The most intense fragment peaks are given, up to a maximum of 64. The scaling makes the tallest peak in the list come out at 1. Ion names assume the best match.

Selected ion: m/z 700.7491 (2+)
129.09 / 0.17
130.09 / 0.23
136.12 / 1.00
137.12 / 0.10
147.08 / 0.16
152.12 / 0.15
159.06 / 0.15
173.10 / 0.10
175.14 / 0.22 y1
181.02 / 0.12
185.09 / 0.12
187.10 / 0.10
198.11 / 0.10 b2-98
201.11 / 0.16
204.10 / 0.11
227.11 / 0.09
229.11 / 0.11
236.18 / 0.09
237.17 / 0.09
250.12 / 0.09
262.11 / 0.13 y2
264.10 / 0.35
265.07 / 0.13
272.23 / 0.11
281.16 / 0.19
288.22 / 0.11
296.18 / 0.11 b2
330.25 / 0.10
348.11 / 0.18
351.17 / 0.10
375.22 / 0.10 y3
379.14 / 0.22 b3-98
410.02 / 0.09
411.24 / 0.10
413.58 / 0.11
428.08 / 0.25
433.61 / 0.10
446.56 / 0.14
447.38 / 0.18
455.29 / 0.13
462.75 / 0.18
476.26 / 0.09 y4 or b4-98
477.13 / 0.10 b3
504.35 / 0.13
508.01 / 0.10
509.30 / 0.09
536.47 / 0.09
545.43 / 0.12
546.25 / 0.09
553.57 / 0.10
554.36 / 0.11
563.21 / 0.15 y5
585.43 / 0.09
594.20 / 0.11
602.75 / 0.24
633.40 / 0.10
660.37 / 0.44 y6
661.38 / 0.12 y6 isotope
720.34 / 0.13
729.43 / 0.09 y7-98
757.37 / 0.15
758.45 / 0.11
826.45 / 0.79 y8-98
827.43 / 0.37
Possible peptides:
- S(ph)QT(ph)PS(ph)PSTLSR, 99%
Formula: C47H84N15O28P3; Calculated monoisotopic mass: 1399.4823 Da; Intensity explained: 25%; Stretches of unproven order: S1-Q2, P4-S5, S7-T8

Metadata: Sample species: Mus musculus. The instrument was Orbitrap Fusion Lumos. Expect fragment mass errors of up to 0.5 m/z.